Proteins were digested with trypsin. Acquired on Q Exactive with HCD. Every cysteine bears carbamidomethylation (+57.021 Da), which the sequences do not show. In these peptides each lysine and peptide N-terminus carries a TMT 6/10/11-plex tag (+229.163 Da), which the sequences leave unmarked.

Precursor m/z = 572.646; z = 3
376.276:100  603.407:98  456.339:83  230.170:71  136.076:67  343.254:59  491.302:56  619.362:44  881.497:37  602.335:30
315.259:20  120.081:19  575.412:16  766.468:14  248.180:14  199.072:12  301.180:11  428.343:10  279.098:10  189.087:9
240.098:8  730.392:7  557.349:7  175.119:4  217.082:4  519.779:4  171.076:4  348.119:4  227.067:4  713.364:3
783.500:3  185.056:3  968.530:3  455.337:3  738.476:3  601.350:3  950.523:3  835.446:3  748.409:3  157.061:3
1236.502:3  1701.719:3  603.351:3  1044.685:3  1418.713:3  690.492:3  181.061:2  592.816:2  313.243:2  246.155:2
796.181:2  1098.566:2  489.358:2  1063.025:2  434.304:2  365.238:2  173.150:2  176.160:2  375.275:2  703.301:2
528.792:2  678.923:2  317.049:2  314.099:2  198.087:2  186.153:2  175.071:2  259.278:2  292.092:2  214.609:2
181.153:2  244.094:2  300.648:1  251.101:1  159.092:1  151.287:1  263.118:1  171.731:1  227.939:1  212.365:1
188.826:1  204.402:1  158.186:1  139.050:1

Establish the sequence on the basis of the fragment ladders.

At charge 3+, a precursor m/z of 572.646 gives a neutral mass of 1714.916 Da.

y series, C-terminal end first, starting from the mass of water plus a proton (19.018):
y1 376.276: +357.258 = K(+229.16)
y2 491.302: +115.026 = D
y3 619.362: +128.060 = Q
y4 748.409: +129.047 = E
Intact peptide (MH+) less the final y ion: 967.51 = a gap of unknown composition

b series, read from the N-terminus, starting from a proton (1.007):
b1 343.254: +342.247 = L/I with the terminal +229.16
b2 456.339: +113.085 = L/I
b3 603.407: +147.068 = F
b4 766.468: +163.061 = Y
b5 881.497: +115.029 = D
b6 968.530: +87.033 = S

The spectrum matches ILFYDSEQDK, whose calculated mass is 1714.918 Da. Caveat: nothing in these steps tells L from I.

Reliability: firm, 99%
Annotated peaks:
* 120.081 = immonium F
* 136.076 = immonium Y
* 189.087 = internal SE-CO
* 199.072 = internal SE-H2O
* 217.082 = internal SE
* 230.170 = whole tag
* 244.094 = internal QD
* 246.155 = y2++
* 251.101 = internal YD-CO
* 279.098 = internal YD
* 301.180 = y3-H2O++
* 315.259 = a1
* 343.254 = b1
* 376.276 = y1
* 428.343 = a2
* 456.339 = b2
* 491.302 = y2
* 575.412 = a3
* 601.350 = y3-H2O
* 602.335 = y3-NH3
* 603.407 = b3
* 619.362 = y3
* 730.392 = y4-H2O
* 738.476 = a4
* 748.409 = y4
* 766.468 = b4
* 881.497 = b5
* 950.523 = b6-H2O
* 968.530 = b6